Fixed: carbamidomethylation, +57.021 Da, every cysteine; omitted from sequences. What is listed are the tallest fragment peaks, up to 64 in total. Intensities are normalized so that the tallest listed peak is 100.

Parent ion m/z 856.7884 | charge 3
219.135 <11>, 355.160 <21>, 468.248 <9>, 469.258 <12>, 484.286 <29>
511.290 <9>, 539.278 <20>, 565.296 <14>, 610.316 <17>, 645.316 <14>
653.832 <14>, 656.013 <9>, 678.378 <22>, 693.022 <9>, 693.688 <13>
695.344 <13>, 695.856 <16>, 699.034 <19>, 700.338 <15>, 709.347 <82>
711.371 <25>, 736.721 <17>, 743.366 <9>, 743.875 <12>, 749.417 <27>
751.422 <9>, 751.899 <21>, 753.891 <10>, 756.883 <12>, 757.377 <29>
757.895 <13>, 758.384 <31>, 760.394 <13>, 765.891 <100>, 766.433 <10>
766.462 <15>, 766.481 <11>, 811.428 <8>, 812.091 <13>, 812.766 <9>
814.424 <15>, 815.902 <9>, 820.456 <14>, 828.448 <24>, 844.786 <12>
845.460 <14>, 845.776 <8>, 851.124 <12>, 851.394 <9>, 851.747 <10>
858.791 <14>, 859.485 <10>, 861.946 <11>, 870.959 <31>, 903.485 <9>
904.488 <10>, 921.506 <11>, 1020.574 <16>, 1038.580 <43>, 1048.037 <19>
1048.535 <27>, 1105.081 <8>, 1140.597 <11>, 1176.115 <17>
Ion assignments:
m/z 219.14: y(2)
m/z 355.16: int(PQE)
m/z 484.29: int(LKNQ)
m/z 539.28: int(PQEIA)
m/z 565.30: int(PLPQE)
m/z 610.32: int(PQEIAA)
m/z 645.32: b(11)++
m/z 678.38: int(PLPQEI)
m/z 700.34: b(12)-H2O++
m/z 709.35: b(12)++
m/z 756.88: b(13)-H2O++
m/z 757.38: b(13)-NH3++
m/z 765.89: b(13)++
m/z 811.43: y(8)-NH3
m/z 814.42: b(14)++
m/z 828.45: y(8)
m/z 851.12: prec-NH3+++
m/z 861.95: b(15)-H2O++
m/z 870.96: b(15)++
m/z 1020.57: y(10)-H2O
m/z 1038.58: y(10)
m/z 1048.04: b(18)++
m/z 1048.54: b(18)++ M+1
m/z 1176.12: y(21)-H2O++
First choice: QAETFEDLLKNQIPLPQEIAATV
ID confidence: 0.90
Intensity explained: 54%
Backbone bonds with an ion: 7 of 22
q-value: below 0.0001
Protein match: Diaminopimelate decarboxylase (lysA, A0ABY0LP54)
Protein positions: 408-430
Order not shown by the fragments: Q1-N11, P16-E18, I19-A21, T22-V23

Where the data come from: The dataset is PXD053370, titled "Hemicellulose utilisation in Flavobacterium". Sample source (organism): Flavobacterium sp. F52. Recorded for this sample: strain: DSM2064 (UW101); material: whole cells; medium: minimal A medium with glucose. Enzyme: trypsin. Run on Orbitrap Fusion.